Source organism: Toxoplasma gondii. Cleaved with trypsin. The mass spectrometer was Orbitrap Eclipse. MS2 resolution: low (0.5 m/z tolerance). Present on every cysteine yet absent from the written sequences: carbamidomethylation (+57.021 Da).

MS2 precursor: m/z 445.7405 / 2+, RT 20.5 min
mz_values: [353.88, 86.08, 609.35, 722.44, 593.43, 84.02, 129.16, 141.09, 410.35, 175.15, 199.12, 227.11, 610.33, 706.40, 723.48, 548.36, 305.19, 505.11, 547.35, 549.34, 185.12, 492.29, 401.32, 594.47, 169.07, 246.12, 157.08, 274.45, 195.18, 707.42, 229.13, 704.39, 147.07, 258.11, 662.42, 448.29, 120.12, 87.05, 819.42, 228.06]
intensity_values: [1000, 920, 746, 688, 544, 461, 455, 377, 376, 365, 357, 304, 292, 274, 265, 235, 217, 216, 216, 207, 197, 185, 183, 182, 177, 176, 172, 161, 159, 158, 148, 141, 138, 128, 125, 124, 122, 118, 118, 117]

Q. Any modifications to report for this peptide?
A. The answer is no.

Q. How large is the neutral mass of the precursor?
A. Neutral mass: 889.466 Da; formula: (m/z − 1.00728) × 2.

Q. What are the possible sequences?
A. APETFVAR [0.99]

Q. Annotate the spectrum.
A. [(120.12, "imm(F)"), (141.09, "a2"), (157.08, "y1-H2O"), (169.07, "b2"), (175.15, "y1"), (229.13, "y2-NH3"), (246.12, "y2"), (410.35, "y7^2"), (492.29, "y4"), (593.43, "y5"), (594.47, "y5 M+1"), (704.39, "y6-H2O"), (722.44, "y6"), (723.48, "y6 M+1"), (819.42, "y7")]

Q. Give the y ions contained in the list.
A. y1, y2, y4, y5, y6 and y7.

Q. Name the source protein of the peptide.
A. AP complex subunit beta (TGME49_240870, S8GQ34), residues 579 to 586.

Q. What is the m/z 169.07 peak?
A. m/z: 169.07 | Ion: b2 | Description: the first 2 residues (AP), charge 1+